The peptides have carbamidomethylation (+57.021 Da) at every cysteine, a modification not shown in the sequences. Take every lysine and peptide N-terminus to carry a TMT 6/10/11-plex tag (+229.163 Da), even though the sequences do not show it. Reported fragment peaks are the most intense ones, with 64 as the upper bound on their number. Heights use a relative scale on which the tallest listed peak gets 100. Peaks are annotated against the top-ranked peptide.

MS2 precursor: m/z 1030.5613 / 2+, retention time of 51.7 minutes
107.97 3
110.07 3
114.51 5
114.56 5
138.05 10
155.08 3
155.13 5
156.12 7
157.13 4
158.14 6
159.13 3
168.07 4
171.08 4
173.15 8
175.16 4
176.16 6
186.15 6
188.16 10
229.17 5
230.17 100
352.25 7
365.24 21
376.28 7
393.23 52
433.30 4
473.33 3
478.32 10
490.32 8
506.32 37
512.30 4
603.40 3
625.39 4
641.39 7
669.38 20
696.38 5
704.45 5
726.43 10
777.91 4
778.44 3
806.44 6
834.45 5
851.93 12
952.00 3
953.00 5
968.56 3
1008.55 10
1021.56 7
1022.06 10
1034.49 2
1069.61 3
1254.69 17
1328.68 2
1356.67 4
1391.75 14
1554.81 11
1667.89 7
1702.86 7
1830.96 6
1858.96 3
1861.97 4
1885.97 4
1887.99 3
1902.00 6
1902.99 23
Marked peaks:
376.28,y1 +K
433.30,y2 +G
490.32,y3 +G
603.40,y4 +L
704.45,y5 +T
968.56,y7 +LE[+21.9819]
1069.61,y8 +T
1254.69,y10 +GQ
1391.75,y11 +H
696.38,y11^2
1554.81,y12 +Y
777.91,y12^2
1667.89,y13 +L
834.45,y13^2
393.23,b1 +Y
506.32,b2 +L
669.38,b3 +Y
806.44,b4 +H
1356.67,b9
365.24,a1
478.32,a2
641.39,a3
778.44,a4
1328.68,a9
1021.56,precursor-18^2
110.07,imm H
230.17,tag ion
1022.06,precursor-18^2 M+1
Proposed sequence: YLYHGQTLETLGGK, carrying a sodium ion in place of a proton (+21.982 Da) at an undetermined site
Estimated probability: 90%
Protein's organism: Homo sapiens
Measured neutral mass: 2059.108 Da

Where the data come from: The sample comes from Homo sapiens. Sample conditions: run type: fraction series; material: corneal stroma tissue (surgical lenticule); clinical group: myopia; tmt channels: low myopia (3 pools) and high myopia (3 pools); fraction: fraction 11. Enzyme used for proteolysis: trypsin. The spectra come from Q Exactive, and fragmentation was by HCD.